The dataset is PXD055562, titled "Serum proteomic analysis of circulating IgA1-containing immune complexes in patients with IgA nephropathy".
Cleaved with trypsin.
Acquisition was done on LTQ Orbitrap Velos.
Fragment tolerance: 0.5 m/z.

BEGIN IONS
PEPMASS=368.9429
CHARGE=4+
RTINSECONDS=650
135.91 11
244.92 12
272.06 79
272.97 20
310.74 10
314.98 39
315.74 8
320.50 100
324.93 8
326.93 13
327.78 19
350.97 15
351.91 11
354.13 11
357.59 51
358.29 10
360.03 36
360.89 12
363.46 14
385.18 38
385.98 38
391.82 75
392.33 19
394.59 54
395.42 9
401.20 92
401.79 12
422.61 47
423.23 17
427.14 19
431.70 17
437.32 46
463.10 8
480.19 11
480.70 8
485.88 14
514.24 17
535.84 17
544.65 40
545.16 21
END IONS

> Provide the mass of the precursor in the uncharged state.
That works out to 1471.742 Da: (m/z − 1.00728) × 4.

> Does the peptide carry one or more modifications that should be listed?
No reportable modification.

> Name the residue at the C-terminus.
It is arginine (R).

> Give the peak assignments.
272.06 -> y2 +PR | 385.18 -> y3 +L | 514.24 -> y4 +E | 427.14 -> y7^2 +SHD | 394.59 -> y10^3 +AEK | 437.32 -> y11^3 +K | 310.74 -> b5^2 | 354.13 -> b6^2 +S | 422.61 -> b7^2 +H | 480.19 -> b8^2 +D | 320.50 -> b8^3 | 544.65 -> b9^2 +E | 401.20 -> b10^3 +L

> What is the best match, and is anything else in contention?
YKAEKSHDELPR 0.99

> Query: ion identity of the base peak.
m/z 320.50, ion b8^3, the first 8 residues (YKAEKSHD), charge 3+.

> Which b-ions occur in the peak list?
b5, b6, b7, b8, b9 and b10.

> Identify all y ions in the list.
y2, y3, y4, y7, y10 and y11.